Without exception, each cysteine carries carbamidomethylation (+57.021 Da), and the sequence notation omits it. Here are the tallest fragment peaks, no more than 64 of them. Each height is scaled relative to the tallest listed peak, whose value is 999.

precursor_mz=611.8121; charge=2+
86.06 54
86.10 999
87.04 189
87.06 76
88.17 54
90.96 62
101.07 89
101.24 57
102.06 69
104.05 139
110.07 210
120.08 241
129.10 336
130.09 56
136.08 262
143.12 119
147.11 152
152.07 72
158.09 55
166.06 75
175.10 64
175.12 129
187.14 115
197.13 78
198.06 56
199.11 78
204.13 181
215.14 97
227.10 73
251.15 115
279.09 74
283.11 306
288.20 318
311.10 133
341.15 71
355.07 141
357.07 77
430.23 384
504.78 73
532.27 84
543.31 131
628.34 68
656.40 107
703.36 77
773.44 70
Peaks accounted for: 86.10 (Imm-L/I), 87.06 (Imm-N), 102.06 (Imm-E), 104.05 (Imm-M), 129.10 (y1-H2O), 130.09 (y1-NH3), 136.08 (Imm-Y), 147.11 (y1), 199.11 (internal PE-CO), 204.13 (y2), 227.10 (internal PE), 283.11 (a2), 311.10 (b2), 430.23 (y4), 543.31 (y5), 656.40 (y6)
Proposed peptide: M(ox)YANAILPEGK
Assignment confidence: 0.99
Modified residues: oxidation on M1; Molecular formula: C54H87N13O17S; Theoretical neutral mass: 1221.6064 Da; Precursor mass error: +2.7 ppm; Backbone bonds with an ion: 6 of 10; Neutral mass: 1221.610 Da; Order not fixed by the main ion series: M1-Y2, A3-A5, P8-E9

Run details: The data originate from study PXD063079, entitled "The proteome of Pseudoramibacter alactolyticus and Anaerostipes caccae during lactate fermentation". The study covers Anaerostipes caccae and Pseudoramibacter alactolyticus. Digestion enzyme: trypsin. The instrument was Q Exactive, and the fragmentation method was HCD.